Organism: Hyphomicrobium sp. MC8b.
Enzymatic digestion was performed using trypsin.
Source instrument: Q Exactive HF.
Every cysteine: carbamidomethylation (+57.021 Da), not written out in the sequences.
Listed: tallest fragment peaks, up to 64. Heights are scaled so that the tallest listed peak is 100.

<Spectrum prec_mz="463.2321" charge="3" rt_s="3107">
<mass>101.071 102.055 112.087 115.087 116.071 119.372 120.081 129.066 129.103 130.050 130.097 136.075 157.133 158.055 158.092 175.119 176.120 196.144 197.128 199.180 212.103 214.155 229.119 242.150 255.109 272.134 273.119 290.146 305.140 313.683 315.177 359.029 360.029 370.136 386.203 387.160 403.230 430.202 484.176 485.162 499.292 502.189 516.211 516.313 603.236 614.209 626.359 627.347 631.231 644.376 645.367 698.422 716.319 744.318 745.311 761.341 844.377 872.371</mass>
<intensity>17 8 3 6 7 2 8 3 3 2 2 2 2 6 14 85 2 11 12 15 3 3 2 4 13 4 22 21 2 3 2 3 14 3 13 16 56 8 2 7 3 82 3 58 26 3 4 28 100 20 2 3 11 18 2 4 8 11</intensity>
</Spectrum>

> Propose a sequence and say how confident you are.
DRDDELQILDR, probability 99%

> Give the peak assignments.
b5: 631.23
y1: 175.12
b4: 502.19
y4: 516.31
y3: 403.23
y5-NH3: 627.35
a5: 603.24
y2-NH3: 273.12
y2: 290.15
y5: 644.38
b6: 744.32
imm(Q): 101.07
b3: 387.16
y1-NH3: 158.09
b2-NH3: 255.11
y3-NH3: 386.20
a6: 716.32
b7: 872.37
a7: 844.38
imm(E): 102.06
b4-NH3: 485.16
internal LQ: 242.15
y5-H2O: 626.36
b2: 272.13
imm(R-NH3): 112.09
internal LQ-CO: 214.16
y5-H2O²⁺: 313.68
b3-NH3: 370.14
y4-NH3: 499.29
b5-NH3: 614.21
internal LD: 229.12
b4-H2O: 484.18

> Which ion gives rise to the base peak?
The signal at m/z 631.231 is annotated b5: the first 5 residues (DRDDE), charge 1+.

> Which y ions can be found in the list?
y1, y2, y3, y4 and y5.

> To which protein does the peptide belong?
DNA-directed RNA polymerase subunit beta (rpoB, A0A1I7NCW8, Hyphomicrobium facile), residues 967 to 977; number of other genes with the same peptide: 1.